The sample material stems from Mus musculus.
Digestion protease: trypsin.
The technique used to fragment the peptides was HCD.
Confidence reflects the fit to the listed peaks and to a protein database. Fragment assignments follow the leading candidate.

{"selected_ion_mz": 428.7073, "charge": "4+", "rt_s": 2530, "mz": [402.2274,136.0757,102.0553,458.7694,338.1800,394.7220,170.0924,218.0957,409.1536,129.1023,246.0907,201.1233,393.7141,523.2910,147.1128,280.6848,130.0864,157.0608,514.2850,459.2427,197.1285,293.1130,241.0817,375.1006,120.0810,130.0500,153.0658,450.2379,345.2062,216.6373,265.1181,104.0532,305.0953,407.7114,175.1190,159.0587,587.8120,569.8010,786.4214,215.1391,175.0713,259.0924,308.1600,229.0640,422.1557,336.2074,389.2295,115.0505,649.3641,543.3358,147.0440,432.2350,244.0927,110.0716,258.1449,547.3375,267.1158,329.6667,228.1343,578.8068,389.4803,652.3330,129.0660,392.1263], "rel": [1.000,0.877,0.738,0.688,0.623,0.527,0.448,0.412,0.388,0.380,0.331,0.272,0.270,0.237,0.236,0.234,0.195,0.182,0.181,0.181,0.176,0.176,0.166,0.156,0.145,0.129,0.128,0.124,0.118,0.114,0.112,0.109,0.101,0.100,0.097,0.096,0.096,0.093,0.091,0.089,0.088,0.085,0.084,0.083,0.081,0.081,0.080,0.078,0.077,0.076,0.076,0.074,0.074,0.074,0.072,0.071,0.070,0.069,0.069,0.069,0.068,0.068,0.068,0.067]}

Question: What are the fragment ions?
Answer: imm(E) (102.0553) | imm(M) (104.0532) | y1-H2O (129.1023) | y1-NH3 (130.0864) | imm(Y) (136.0757) | y1 (147.1128) | a2 (218.0957) | int. IN (228.1343) | b2-NH3 (229.0640) | int. EE-H2O (241.0817) | int. NE (244.0927) | b2 (246.0907) | int. EE (259.0924) | int. YE-CO (265.1181) | y4++ (280.6848) | int. YE (293.1130) | y5++ (345.2062) | b3-NH3 (392.1263) | y6-NH3++ (393.7141) | y6++ (402.2274) | b3 (409.1536) | int. YEE (422.1557) | y7++ (458.7694) | y8-H2O++ (514.2850) | y8++ (523.2910) | y4-NH3 (543.3358) | y9-H2O++ (578.8068) | y9++ (587.8120) | y10++ (652.3330) | y6-NH3 (786.4214)

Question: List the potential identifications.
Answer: {"NMYEEEINETRRK": "almost certain"}